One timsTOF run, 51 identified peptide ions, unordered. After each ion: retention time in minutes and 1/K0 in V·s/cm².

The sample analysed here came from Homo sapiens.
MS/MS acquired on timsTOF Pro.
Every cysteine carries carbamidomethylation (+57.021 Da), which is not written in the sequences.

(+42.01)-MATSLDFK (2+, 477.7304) RT 42.5 min; 1/K0 = 0.820
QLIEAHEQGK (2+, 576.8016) RT 17.6 min; 1/K0 = 0.893
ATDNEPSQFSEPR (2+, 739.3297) RT 31.0 min; 1/K0 = 0.958
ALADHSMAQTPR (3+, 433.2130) RT 24.3 min; 1/K0 = 0.773
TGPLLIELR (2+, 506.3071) RT 65.1 min; 1/K0 = 0.857
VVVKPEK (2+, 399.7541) RT 1.8 min; 1/K0 = 0.804
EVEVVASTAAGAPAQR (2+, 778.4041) RT 37.8 min; 1/K0 = 1.131
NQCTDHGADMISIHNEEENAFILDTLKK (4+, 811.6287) RT 66.8 min; 1/K0 = 1.014
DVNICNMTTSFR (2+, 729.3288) RT 63.1 min; 1/K0 = 0.979
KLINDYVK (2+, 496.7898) RT 29.4 min; 1/K0 = 0.881
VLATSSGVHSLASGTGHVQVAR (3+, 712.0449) RT 37.9 min; 1/K0 = 1.013
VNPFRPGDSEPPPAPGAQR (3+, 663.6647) RT 40.1 min; 1/K0 = 0.962
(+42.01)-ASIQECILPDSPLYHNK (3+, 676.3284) RT 48.5 min; 1/K0 = 0.848
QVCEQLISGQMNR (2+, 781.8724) RT 43.8 min; 1/K0 = 1.029
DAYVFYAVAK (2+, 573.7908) RT 60.3 min; 1/K0 = 0.922
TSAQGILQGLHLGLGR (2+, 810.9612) RT 73.2 min; 1/K0 = 1.139
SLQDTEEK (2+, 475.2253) RT 10.2 min; 1/K0 = 0.820
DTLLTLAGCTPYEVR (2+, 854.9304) RT 76.1 min; 1/K0 = 1.079
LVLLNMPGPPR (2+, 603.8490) RT 67.7 min; 1/K0 = 0.904
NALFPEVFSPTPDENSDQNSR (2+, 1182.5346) RT 76.4 min; 1/K0 = 1.246
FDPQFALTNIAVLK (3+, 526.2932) RT 90.1 min; 1/K0 = 0.842
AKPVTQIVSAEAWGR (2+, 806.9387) RT 50.2 min; 1/K0 = 1.069
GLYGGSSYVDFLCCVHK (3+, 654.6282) RT 70.1 min; 1/K0 = 0.915
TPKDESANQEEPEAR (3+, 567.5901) RT 16.6 min; 1/K0 = 0.817
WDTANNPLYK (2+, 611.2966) RT 46.1 min; 1/K0 = 0.945
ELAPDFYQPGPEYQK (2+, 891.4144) RT 57.6 min; 1/K0 = 1.088
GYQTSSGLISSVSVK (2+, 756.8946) RT 51.2 min; 1/K0 = 1.097
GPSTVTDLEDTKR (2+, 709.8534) RT 29.6 min; 1/K0 = 1.004
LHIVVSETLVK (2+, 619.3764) RT 50.9 min; 1/K0 = 0.945
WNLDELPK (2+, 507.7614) RT 60.0 min; 1/K0 = 0.902
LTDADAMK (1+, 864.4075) RT 21.6 min; 1/K0 = 1.222
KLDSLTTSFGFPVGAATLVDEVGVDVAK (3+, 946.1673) RT 101.0 min; 1/K0 = 1.044
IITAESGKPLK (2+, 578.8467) RT 24.6 min; 1/K0 = 0.929
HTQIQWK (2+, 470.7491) RT 19.3 min; 1/K0 = 0.823
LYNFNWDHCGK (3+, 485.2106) RT 46.9 min; 1/K0 = 0.768
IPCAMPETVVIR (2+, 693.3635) RT 59.5 min; 1/K0 = 0.981
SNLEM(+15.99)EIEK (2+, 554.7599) RT 32.8 min; 1/K0 = 0.892
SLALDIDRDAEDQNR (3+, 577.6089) RT 44.7 min; 1/K0 = 0.810
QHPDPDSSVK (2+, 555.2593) RT 7.3 min; 1/K0 = 0.866
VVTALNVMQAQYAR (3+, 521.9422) RT 60.5 min; 1/K0 = 0.838
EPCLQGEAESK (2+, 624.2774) RT 24.8 min; 1/K0 = 0.914
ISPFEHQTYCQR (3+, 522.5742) RT 32.8 min; 1/K0 = 0.808
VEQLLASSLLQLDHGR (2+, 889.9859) RT 72.6 min; 1/K0 = 1.163
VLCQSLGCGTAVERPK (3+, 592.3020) RT 35.8 min; 1/K0 = 0.900
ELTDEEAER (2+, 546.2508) RT 22.2 min; 1/K0 = 0.866
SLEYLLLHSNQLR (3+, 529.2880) RT 66.3 min; 1/K0 = 0.819
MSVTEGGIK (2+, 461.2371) RT 31.1 min; 1/K0 = 0.794
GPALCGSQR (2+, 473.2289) RT 15.0 min; 1/K0 = 0.812
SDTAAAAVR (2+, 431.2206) RT 12.4 min; 1/K0 = 0.771
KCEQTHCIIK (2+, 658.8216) RT 4.0 min; 1/K0 = 0.948
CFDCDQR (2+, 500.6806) RT 16.7 min; 1/K0 = 0.834